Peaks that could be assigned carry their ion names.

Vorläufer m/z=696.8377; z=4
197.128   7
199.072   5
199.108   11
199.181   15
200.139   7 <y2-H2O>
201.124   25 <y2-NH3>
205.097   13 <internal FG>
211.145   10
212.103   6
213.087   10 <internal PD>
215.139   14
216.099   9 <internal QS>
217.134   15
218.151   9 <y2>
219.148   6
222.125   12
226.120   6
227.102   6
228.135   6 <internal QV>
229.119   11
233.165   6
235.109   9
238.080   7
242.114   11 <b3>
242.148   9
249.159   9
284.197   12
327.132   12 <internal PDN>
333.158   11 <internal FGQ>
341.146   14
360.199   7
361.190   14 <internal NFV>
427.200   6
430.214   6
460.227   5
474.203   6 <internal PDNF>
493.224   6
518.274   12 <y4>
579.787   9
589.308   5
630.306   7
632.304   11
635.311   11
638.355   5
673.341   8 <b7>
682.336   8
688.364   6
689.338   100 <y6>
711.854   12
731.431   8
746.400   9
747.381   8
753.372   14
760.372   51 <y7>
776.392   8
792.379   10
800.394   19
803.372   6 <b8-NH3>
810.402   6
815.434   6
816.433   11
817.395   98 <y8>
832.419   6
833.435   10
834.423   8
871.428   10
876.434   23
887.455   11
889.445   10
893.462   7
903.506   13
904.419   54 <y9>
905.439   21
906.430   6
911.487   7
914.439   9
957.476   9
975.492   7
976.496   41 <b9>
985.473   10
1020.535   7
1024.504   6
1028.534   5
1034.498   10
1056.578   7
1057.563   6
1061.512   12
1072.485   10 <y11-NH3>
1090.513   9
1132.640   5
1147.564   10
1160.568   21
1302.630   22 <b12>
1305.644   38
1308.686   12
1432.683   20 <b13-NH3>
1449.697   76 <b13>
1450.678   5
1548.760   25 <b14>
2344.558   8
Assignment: SGPFGQVFRPDNFVFGQSGAGNNWAK
ID confidence: very high, 99%
Runners-up: nothing close
Modified residues: none | Precursor mass error: +0.4 ppm | Explained intensity: 48% | Bond coverage: 12 of 25 | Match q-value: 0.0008 | Stretches of unproven order: S1-P3, F4-V7, F8-R9, P10-N12, F15-Q17, G21-N22, N23-W24, A25-K26

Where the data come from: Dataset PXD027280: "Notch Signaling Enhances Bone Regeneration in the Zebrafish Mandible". The sample was obtained from Danio rerio. Experimental condition: material: regenerating mandible tissue. For digestion, trypsin was used. Mass spectrometer: Q Exactive HF. These are deconvoluted peaks, so an ion of higher charge, the precursor included, can appear at its 1+ m/z.